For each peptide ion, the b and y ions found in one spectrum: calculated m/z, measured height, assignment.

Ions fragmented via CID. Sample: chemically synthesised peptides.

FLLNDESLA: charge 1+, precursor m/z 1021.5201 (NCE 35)
• mz[374.244]=22 "b3"
• mz[488.287]=54 "b4"
• mz[603.314]=109 "b5"
• mz[648.284]=76 "y6"
• mz[732.356]=141 "b6"
• mz[761.368]=174 "y7"
• mz[819.388]=315 "b7"
• mz[874.452]=87 "y8"
• mz[932.472]=1000 "b8"

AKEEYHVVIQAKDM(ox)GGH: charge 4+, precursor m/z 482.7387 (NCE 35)
• mz[156.077]=40 "y1"
• mz[200.139]=70 "b2"
• mz[213.098]=10 "y2"
• mz[266.595]=10 "y5 2+"
• mz[270.120]=10 "y3"
• mz[311.148]=20 "b5 2+"
• mz[329.182]=10 "b3"
• mz[330.642]=20 "y6 2+"
• mz[357.194]=30 "b9 3+"
• mz[357.847]=20 "y10 3+"
• mz[366.161]=160 "y7 2+"
• mz[379.677]=250 "b6 2+"
• mz[390.869]=20 "y11 3+"
• mz[399.880]=20 "b10 3+"
• mz[417.155]=60 "y4"
• mz[429.211]=160 "b7 2+"
• mz[430.190]=80 "y8 2+"
• mz[436.556]=110 "y12 3+"
• mz[458.225]=90 "b4"
• mz[466.258]=10 "b12 3+"
• mz[486.732]=70 "y9 2+"
• mz[490.910]=240 "y13 3+"
• mz[504.600]=120 "b13 3+"
• mz[532.182]=90 "y5"
• mz[533.924]=70 "y14 3+"
• mz[535.287]=40 "b9 2+"
• mz[536.266]=440 "y10 2+"
• mz[553.612]=50 "b14 3+"
• mz[576.939]=1000 "y15 3+"
• mz[585.800]=290 "y11 2+"
• mz[591.626]=40 "b16 3+"
• mz[599.317]=50 "b10 2+"
• mz[619.637]=80 "y16 3+"
• mz[621.288]=50 "b5"
• mz[634.835]=40 "b11 2+"
• mz[654.330]=40 "y12 2+"
• mz[660.277]=30 "y6"
• mz[731.314]=70 "y7"
• mz[735.862]=30 "y13 2+"
• mz[758.347]=120 "b6"
• mz[857.415]=10 "b7"
• mz[859.373]=20 "y8"
• mz[1069.568]=10 "b9"

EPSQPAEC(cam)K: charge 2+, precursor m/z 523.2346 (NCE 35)
• mz[307.143]=150 "y2"
• mz[314.135]=10 "b3"
• mz[366.671]=30 "y6 2+"
• mz[410.187]=110 "y7 2+"
• mz[436.186]=100 "y3"
• mz[442.193]=10 "b4"
• mz[458.713]=40 "y8 2+"
• mz[507.223]=130 "y4"
• mz[604.276]=1000 "y5"
• mz[732.334]=20 "y6"
• mz[739.326]=20 "b7"
• mz[819.367]=10 "y7"